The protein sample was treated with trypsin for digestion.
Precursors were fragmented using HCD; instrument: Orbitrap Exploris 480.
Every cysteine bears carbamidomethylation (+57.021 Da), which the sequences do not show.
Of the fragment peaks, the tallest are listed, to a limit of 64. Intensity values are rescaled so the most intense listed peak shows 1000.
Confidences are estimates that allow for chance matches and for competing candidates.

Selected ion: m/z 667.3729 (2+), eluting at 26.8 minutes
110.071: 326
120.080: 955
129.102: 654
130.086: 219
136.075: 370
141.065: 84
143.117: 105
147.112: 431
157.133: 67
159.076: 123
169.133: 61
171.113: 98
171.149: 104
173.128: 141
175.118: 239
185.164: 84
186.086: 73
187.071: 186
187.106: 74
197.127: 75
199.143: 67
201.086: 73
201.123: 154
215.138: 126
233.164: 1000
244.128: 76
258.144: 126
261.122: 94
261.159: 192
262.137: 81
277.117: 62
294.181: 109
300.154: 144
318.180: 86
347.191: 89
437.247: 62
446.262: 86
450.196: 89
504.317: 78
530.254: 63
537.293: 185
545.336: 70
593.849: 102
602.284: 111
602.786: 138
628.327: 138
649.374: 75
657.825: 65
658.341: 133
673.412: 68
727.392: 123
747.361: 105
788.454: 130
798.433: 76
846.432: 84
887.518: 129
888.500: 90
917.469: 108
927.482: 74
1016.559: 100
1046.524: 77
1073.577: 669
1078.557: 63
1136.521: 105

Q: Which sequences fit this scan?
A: FIGEVDKVVAEK (99%)

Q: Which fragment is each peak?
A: 120.080: immonium F, 129.102: y1-H2O, 130.086: y1-NH3, 143.117: internal IG-CO, 147.112: y1, 159.076: internal GE-CO, 171.113: internal IG, 171.149: internal VV-CO, 187.071: internal GE, 199.143: internal VV, 201.086: internal AE, 233.164: a2, 244.128: internal DK, 258.144: y2-H2O, 261.159: b2, 300.154: internal IGE, 318.180: b3, 347.191: y3, 446.262: y4, 537.293: y10++, 545.336: y5, 673.412: y6, 788.454: y7, 887.518: y8, 1016.559: y9, 1073.577: y10

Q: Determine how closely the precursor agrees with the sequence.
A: That is an error of +1.7 ppm, since the calculated m/z is 667.3717.

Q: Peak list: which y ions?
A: y1, y3, y4, y5, y6, y7, y8, y9 and y10.